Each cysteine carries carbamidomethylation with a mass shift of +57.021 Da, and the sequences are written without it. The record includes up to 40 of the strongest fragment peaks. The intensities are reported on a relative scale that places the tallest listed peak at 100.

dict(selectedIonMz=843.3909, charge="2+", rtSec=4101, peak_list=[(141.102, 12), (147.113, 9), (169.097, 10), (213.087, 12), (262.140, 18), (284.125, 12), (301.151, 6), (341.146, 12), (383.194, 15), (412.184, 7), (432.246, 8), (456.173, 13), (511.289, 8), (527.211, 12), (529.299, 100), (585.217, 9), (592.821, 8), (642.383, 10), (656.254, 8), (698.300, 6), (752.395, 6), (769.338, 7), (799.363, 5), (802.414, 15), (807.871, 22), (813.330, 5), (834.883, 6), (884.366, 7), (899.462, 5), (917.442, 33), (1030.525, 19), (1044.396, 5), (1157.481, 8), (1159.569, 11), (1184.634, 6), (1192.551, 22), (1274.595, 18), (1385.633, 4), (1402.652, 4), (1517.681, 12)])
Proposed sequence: APDQDEIDCLPGLDK, 99%
Modified residues: only the fixed ones; Elemental formula: C70H112N18O28S; Matched intensity: 89%; Precursor neutral mass: 1684.767 Da; Termini: one end was not made by the enzyme; Order taken from the database: G12-L13
Fragment ions:
141.10  a2
147.11  y1
169.10  b2
213.09  int. PD
262.14  y2
284.13  b3
341.15  int. PDQ
383.19  int. PGLD
412.18  b4
432.25  y4
456.17  int. PDQD
511.29  y5-H2O
527.21  b5
529.30  y5
585.22  int. PDQDE
642.38  y6
656.25  b6
698.30  int. PDQDEI
769.34  b7
799.36  y14-NH3²⁺
802.41  y7
807.87  y14²⁺
834.88  precursor-NH3²⁺
884.37  b8
917.44  y8
1030.53  y9
1044.40  b9
1157.48  b10
1159.57  y10
1274.60  y11
1385.63  y12-NH3
1402.65  y12
1517.68  y13

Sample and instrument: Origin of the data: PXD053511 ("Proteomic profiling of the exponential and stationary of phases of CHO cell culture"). The sample was sourced from Cricetulus griseus. Recorded for this sample: strain: CHO-K1GS (non-antibody producing); material: cell pellet; medium: CD FortiCHO with 4 mM L-glutamine; treatment: cycloheximide before harvest; dose: 100 µg/ml for 5 min; time: 96 h (exponential phase). Cleavage enzyme: trypsin. Run on Orbitrap Eclipse, fragmented with HCD.